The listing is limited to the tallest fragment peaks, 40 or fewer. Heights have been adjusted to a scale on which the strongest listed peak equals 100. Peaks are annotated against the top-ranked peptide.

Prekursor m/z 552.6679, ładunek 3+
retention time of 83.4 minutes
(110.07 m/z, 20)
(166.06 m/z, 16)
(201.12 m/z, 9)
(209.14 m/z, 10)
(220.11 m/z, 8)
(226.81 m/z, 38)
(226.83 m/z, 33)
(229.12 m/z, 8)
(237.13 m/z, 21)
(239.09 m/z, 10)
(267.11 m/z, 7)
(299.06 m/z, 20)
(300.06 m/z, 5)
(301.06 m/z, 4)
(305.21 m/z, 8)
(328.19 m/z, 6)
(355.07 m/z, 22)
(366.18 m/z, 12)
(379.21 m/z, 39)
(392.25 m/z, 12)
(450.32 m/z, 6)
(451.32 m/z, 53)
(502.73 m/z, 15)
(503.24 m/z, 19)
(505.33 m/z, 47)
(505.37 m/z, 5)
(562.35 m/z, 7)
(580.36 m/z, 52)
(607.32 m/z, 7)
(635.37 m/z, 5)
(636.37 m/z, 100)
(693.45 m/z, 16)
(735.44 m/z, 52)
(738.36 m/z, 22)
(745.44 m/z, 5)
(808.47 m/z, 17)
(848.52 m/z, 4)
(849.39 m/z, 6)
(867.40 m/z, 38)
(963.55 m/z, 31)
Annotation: 451.32 y1; 580.36 y2; 693.45 y3; 808.47 y4; 392.25 b1; 505.33 b2; 636.37 b3; 735.44 b4; 848.52 b5; 963.55 b6; 562.35 y2-H2O; 201.12 internal-LD-CO; 229.12 internal-LD; 328.19 internal-VLD; 305.21 whole tag
Sequence: (tmtpro)-SIMVLDLEK(tmtpro) (0.99)
Formula: C62[13C]14H132N12[15N]4O21S
Monoisotopic mass: 1654.9825 Da
Precursor mass error: -0.4 ppm
Intensity explained: 52%
Backbone bonds with an ion: 8 of 8
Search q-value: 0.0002
Observed mass: 1654.982 Da
Order not fixed by the main ion series: none

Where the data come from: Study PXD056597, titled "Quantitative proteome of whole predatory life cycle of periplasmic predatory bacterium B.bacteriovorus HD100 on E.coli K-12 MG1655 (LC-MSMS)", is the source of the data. Species of origin: Bdellovibrio bacteriovorus HD100. Recorded for this sample: strain: HD100 and K-12 MG1655; material: cell pellet; genotype: wild type; medium: Ca/HEPES buffer. Digestion: trypsin. Mass spectrometer: Orbitrap Fusion Lumos.